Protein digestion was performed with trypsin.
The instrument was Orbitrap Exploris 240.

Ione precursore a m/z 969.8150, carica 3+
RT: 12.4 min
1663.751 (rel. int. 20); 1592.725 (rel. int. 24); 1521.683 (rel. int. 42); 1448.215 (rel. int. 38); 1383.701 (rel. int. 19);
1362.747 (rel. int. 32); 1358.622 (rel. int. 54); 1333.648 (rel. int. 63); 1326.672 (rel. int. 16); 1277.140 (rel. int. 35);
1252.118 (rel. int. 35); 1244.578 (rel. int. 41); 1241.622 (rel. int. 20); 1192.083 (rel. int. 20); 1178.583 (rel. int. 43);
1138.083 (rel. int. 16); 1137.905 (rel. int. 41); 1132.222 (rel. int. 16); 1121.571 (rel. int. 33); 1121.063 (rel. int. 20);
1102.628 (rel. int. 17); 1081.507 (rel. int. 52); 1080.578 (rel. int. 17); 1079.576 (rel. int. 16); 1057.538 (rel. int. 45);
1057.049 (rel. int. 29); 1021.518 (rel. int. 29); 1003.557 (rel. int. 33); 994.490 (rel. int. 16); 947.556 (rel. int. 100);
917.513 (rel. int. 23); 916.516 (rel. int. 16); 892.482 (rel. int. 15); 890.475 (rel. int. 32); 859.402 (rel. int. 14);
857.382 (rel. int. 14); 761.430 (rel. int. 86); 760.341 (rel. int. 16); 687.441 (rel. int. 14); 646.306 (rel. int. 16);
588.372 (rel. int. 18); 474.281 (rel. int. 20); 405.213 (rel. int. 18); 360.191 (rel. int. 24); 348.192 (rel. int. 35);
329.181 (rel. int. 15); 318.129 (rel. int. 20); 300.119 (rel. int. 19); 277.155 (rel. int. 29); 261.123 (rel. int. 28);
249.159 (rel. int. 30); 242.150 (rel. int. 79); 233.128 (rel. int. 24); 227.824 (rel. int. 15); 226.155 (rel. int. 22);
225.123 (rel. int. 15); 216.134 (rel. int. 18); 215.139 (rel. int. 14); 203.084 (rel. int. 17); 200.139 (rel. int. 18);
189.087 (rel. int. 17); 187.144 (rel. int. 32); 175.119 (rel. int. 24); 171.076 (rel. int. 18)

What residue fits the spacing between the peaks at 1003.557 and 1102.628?
They sit 99.071 apart, and that matches valine (V) (residue mass 99.068).

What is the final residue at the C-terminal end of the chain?
It is arginine (R).

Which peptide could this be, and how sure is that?
LQYFDQASGDRYTPYVIEPAFGLTR (high)

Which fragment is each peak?
175.119 y(1), 761.430 y(7), 890.475 y(8), 1003.557 y(9), 1102.628 y(10), 1362.747 y(12), 1021.518 y(18)(2+), 1057.049 y(19)(2+), 1121.063 y(20)(2+), 1178.583 y(21)(2+), 1252.118 y(22)(2+), 1333.648 y(23)(2+), 242.150 b(2), 405.213 b(3), 225.123 b(2)-NH3, 360.191 int. PYV, 1121.571 y(20)(2+)+i

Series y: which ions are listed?
y1, y7, y8, y9, y10, y12, y18, y19, y20, y21, y22 and y23.

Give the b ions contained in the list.
b2 and b3.

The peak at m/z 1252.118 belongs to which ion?
The peak at m/z 1252.118 is the ion y(22)(2+), which here means the last 22 residues (FDQASGDRYTPYVIEPAFGLTR), charge 2+.